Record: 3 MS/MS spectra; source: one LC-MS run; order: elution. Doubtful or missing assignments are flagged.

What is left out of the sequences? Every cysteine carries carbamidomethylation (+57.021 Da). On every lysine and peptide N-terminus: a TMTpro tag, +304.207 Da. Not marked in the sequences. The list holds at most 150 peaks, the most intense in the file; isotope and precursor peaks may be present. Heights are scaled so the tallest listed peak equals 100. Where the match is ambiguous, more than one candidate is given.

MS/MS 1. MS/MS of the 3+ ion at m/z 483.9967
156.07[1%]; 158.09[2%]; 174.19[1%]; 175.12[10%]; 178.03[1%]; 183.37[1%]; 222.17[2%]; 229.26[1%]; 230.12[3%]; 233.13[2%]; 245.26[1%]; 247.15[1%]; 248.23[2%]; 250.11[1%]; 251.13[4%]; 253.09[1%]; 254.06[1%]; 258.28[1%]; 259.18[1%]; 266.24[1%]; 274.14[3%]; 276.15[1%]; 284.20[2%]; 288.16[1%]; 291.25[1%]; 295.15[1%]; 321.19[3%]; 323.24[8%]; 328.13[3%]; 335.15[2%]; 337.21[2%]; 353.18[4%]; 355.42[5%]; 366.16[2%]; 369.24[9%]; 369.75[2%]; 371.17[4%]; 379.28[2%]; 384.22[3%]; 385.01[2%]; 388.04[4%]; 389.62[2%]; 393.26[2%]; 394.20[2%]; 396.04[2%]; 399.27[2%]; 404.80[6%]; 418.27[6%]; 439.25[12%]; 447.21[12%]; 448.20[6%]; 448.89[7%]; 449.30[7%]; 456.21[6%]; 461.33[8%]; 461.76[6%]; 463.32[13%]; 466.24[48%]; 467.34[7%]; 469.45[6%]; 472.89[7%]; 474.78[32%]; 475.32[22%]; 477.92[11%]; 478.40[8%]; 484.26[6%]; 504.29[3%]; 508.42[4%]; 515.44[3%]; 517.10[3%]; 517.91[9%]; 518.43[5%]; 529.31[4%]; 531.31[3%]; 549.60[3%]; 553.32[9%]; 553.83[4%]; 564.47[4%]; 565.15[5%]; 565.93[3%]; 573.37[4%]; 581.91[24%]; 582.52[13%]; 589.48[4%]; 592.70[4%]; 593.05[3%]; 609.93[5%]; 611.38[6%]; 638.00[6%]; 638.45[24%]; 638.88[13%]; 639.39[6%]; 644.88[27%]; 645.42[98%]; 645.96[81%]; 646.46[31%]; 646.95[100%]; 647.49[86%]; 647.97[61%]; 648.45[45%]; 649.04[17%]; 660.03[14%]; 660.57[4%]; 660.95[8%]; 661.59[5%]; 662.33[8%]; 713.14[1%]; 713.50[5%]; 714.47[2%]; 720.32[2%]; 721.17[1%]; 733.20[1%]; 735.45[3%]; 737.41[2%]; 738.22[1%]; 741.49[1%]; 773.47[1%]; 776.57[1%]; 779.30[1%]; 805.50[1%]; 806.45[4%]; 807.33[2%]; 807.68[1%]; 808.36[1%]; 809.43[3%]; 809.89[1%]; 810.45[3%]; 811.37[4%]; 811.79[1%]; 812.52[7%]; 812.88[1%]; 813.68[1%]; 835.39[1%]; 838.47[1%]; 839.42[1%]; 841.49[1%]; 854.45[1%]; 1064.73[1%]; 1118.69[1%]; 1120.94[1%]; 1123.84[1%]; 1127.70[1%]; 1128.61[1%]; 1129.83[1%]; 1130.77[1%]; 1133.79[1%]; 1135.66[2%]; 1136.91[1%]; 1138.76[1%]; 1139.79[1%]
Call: KAILAGLR, 85%
Labelled peaks: 175.12 y1, 369.24 b1^2+, 477.92 parent-H2O^3+, 517.91 b4^2+, 529.31 y5, 553.32 b5^2+, 581.91 b6^2+, 638.45 b7^2+, 713.50 y7, 714.47 y7 13C

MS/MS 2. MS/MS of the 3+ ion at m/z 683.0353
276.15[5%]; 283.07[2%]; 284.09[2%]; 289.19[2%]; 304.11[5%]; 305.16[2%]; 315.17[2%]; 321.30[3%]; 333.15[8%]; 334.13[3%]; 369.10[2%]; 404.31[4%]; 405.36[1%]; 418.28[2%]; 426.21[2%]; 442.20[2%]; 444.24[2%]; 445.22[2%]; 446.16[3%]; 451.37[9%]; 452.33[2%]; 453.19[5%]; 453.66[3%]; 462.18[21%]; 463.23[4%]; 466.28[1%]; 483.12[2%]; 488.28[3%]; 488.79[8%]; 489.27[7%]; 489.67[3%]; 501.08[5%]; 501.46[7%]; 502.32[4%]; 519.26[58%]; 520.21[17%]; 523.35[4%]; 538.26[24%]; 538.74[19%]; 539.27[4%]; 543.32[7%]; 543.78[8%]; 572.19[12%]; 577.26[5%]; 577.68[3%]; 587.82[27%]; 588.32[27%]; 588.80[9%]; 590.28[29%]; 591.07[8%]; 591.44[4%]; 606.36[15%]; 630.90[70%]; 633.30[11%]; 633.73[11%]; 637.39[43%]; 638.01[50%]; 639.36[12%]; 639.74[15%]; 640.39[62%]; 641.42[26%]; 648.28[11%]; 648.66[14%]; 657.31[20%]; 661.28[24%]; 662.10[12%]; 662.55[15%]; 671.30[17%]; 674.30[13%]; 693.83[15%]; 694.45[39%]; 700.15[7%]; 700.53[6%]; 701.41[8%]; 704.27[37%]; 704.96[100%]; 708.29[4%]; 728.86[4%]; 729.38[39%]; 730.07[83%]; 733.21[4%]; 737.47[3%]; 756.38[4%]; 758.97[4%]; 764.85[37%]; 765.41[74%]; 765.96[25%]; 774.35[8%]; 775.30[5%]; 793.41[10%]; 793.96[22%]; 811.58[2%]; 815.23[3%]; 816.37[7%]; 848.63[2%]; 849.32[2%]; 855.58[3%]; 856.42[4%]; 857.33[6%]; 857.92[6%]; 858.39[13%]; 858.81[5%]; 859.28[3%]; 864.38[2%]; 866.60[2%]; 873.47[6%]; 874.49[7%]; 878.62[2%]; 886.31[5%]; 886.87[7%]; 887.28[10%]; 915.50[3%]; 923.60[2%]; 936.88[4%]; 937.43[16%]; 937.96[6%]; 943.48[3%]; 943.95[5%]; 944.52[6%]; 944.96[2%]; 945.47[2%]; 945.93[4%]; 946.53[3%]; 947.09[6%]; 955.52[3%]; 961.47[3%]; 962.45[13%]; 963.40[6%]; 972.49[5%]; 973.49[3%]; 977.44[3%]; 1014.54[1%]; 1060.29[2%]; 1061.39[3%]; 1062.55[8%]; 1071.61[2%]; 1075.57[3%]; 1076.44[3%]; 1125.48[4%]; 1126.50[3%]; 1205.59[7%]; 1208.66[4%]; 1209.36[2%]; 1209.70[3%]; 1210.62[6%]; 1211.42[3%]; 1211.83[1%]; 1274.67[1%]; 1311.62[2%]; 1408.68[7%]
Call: unassigned

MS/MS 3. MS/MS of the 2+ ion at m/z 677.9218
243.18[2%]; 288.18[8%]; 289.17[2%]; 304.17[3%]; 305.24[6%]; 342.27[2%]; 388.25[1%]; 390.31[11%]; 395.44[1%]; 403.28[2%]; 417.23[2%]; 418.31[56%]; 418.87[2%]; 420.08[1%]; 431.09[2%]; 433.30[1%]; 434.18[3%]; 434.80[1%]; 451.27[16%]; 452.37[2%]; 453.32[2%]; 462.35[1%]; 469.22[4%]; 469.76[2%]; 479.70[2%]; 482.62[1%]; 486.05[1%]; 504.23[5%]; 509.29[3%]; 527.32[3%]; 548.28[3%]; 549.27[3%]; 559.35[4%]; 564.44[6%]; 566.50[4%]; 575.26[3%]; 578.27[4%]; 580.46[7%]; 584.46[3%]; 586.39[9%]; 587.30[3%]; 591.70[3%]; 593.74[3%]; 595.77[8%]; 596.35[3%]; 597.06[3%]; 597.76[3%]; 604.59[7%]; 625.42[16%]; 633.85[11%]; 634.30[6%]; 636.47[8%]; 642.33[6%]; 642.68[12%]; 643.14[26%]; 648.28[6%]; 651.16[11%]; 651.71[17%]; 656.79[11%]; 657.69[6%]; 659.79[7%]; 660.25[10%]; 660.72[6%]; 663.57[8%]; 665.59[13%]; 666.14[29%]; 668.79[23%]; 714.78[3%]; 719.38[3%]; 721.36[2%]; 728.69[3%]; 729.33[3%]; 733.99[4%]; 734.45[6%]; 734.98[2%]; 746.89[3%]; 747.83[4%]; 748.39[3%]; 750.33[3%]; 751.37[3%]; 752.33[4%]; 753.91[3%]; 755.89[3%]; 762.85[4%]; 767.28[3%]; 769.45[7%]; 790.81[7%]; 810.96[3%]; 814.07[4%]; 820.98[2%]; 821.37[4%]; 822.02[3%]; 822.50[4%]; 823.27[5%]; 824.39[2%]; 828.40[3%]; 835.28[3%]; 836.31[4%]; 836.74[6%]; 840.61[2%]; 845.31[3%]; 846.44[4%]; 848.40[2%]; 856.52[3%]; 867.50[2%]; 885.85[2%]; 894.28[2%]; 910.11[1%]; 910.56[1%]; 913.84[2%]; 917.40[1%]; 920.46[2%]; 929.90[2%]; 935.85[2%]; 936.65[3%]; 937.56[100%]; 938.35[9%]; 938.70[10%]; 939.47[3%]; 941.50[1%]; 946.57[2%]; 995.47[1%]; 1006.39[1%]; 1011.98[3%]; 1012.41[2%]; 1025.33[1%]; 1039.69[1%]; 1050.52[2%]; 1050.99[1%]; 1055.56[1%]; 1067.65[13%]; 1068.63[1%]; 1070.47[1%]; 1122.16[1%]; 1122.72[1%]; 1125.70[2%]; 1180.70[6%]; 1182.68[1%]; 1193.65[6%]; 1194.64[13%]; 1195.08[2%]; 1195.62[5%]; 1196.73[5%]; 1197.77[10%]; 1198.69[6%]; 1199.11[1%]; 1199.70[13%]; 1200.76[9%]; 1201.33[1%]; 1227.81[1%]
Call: LPAPLAAELR, 60%
Labelled peaks: 288.18 y2, 390.31 a1, 418.31 b1, 559.35 y5, 586.39 b3, 587.30 b3 13C, 665.59 b4-H2O, 668.79 parent-H2O^2+, 769.45 y7, 937.56 y9, 1067.65 b8, 1068.63 b8 13C, 1180.70 b9

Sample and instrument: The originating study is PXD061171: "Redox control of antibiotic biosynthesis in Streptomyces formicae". Derived from Streptomyces formicae. Sample details: material: whole-cell biomass; medium: SFM agar; time: 5 days growth. The digesting enzyme was trypsin. Fragmentation was carried out by CID, with Orbitrap Eclipse as the instrument. Fragments were measured at unit resolution, so match them within 0.5 m/z.